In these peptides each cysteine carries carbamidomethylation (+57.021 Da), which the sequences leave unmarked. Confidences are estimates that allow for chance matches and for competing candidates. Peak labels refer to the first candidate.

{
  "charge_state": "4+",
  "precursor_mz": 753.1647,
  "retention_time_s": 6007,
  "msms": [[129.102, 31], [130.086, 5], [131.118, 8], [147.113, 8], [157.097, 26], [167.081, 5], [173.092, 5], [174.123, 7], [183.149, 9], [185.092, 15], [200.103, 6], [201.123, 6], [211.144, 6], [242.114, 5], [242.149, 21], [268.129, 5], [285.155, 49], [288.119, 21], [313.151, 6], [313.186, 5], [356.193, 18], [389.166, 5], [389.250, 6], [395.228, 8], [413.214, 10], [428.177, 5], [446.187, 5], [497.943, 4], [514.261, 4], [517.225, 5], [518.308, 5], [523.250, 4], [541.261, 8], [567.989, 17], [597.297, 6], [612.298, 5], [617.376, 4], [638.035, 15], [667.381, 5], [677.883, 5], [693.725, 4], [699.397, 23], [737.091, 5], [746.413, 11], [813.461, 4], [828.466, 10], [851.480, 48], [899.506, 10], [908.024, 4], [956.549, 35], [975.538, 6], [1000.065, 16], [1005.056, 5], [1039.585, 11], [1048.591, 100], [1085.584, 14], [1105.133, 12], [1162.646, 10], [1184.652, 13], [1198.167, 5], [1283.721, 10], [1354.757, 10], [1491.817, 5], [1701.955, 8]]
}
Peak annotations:
129.102  a1
130.086  y1-NH3
147.113  y1
157.097  b1
167.081  internal PS-H2O
173.092  internal TA
183.149  internal LP-CO
185.092  internal PS
200.103  internal QA
211.144  internal LP
268.129  b2-NH3
285.155  b2
288.119  internal TAD
356.193  b3
389.166  internal TTAD
389.250  y3
395.228  internal LPSP
413.214  b4
497.943  y13+++
514.261  b5
518.308  internal PLHAV
567.989  y15+++
597.297  b6-H2O
617.376  internal PLHAVV
638.035  y17+++
677.883  y12++
699.397  y19+++
737.091  y20+++
746.413  y13++
828.466  y7
851.480  y15++
899.506  y8
908.024  y16++
956.549  y17++
1000.065  y18++
1039.585  y19-H2O++
1048.591  y19++
1085.584  y9
1105.133  y20++
1162.646  y21++
1184.652  y10
1198.167  y22++
1283.721  y11
1354.757  y12
1491.817  y13
1701.955  y15
What it could be:
#1 (carb)-LQAGTTADLPSPLPLHAVVWAPRADNKK (0.85)
Modified residues: carbamylation on the N-terminus
Formula: C135H217N39O39
Monoisotopic mass: 3008.6196 Da
Mass error: +3.4 ppm
Matched intensity: 85%
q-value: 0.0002
Stretches of unproven order: P14-L15, P22-D25, N26-K27

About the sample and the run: Sample organism: Trichoplusia ni. The sample: strain: High Five cells; material: purified recombinant human UBR4/KCMF1/CALM1 complex with copurified insect proteins; extract: HisTrap affinity and size-exclusion purification. The protease used was trypsin. Fragmentation by HCD; spectra measured on Orbitrap Exploris 480.